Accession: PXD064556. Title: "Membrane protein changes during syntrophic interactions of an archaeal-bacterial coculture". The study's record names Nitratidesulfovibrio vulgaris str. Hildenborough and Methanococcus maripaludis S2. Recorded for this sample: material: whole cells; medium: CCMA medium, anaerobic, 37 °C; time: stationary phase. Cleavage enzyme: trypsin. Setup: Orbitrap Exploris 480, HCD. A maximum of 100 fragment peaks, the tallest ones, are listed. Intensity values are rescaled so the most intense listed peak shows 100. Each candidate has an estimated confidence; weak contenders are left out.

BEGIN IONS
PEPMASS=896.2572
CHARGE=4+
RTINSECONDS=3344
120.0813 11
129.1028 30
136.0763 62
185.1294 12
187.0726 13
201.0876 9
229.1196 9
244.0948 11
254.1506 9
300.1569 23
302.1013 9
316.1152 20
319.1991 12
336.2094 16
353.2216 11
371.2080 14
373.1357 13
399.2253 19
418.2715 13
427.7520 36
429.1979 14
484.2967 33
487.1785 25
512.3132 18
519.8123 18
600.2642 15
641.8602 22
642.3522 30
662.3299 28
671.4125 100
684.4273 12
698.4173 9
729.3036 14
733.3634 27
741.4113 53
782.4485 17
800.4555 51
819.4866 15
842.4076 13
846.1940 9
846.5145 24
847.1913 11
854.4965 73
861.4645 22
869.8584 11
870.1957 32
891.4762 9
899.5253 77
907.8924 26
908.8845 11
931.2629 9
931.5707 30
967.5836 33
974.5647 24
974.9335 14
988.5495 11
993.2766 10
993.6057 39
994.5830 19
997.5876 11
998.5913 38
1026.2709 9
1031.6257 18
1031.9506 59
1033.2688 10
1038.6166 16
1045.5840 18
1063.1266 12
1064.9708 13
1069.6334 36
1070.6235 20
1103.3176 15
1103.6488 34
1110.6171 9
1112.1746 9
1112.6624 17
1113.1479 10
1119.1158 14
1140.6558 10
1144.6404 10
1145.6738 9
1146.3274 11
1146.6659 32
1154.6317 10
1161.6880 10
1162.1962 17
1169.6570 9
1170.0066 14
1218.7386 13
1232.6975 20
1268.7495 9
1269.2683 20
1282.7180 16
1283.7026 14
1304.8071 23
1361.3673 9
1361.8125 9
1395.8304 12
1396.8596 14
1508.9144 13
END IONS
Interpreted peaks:
319.1991  y3
418.2715  y4
671.4125  y7
336.2094  y7^2+
800.4555  y8
899.5253  y9
998.5913  y10
1069.6334  y11
1232.6975  y12
187.0726  b2
300.1569  b3
399.2253  b4
512.3132  b5
1395.8304  b13
698.4173  b13^2+
1508.9144  b14
819.4866  b15^2+
1119.1158  b20^2+
129.1028  y1-18
782.4485  y8-18
1283.7026  b23-18^2+
254.1506  internal PGV
353.2216  internal PGVV
373.1357  internal EQD
487.1785  internal NEQD
136.0763  imm. Y
Match: EGIVILTNSLNKIIEINEQDLYAVVEPGVVTAK
Chance of being right: 0.95
Monoisotopic mass: 3580.9604 Da | Share of listed intensity explained: 33% | Backbone bonds with an ion: 16 of 32 | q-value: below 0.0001 | Source protein: Glycolate oxidase, subunit GlcD (glcD, Q726S9) | Location: 86-118 | Neutral mass: 3581.000 Da | Order not fixed by the main ion series: E1-G2, L6-I13, I16-D20, P27-V29, T31-K33